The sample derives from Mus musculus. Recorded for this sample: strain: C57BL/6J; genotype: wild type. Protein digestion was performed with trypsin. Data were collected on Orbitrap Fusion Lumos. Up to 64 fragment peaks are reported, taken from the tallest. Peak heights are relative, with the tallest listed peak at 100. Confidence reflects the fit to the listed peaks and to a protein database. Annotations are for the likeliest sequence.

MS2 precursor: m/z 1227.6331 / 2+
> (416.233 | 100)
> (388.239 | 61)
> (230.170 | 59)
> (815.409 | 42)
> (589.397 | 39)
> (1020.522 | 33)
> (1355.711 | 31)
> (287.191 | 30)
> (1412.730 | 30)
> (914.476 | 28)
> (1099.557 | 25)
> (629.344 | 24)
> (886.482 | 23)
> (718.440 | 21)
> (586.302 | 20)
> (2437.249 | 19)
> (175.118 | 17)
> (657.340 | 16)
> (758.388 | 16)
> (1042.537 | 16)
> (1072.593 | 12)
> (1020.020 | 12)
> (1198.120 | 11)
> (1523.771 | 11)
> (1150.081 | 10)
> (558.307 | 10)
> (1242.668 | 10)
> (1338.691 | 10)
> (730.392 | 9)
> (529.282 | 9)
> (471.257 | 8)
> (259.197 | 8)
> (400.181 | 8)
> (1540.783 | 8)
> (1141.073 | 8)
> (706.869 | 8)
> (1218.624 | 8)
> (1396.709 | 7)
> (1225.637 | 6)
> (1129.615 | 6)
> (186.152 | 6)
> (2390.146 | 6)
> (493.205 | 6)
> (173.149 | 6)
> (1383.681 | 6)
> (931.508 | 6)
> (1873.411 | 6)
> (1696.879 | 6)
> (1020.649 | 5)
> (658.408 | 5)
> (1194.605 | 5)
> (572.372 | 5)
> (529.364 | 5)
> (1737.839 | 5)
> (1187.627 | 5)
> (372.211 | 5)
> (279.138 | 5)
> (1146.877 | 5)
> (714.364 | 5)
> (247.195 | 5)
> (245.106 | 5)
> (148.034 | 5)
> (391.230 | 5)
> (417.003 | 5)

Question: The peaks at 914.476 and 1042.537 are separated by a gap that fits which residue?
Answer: Peak-to-peak difference 128.061; matches glutamine (Q), residue mass 128.059.

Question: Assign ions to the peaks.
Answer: 175.118 y1 | 230.170 tag ion | 259.197 a1 | 287.191 b1 | 388.239 a2 | 400.181 int. P(+15.99)GATG | 416.233 b2 | 529.282 b3 | 558.307 a4 | 572.372 y3-NH3 | 586.302 b4 | 589.397 y3 | 629.344 a5 | 657.340 b5 | 706.869 y12(2+) | 718.440 y4 | 730.392 a6 | 758.388 b6 | 815.409 b7 | 886.482 a8 | 914.476 b8 | 1020.020 y19(2+) | 1042.537 b9 | 1072.593 y8 | 1099.557 b10 | 1129.615 y9 | 1218.624 parent-H2O(2+) | 1225.637 y10-NH3 | 1242.668 y10 | 1338.691 y11-NH3 | 1355.711 y11 | 1412.730 y12 | 1523.771 y13-NH3 | 1540.783 y13 | 1696.879 y15

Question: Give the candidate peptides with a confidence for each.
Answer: {"(+229.16)-GEP(+15.99)GATGVQGP(+15.99)P(+15.99)GPAGEEGK(+229.16)R": "very likely, 90%"}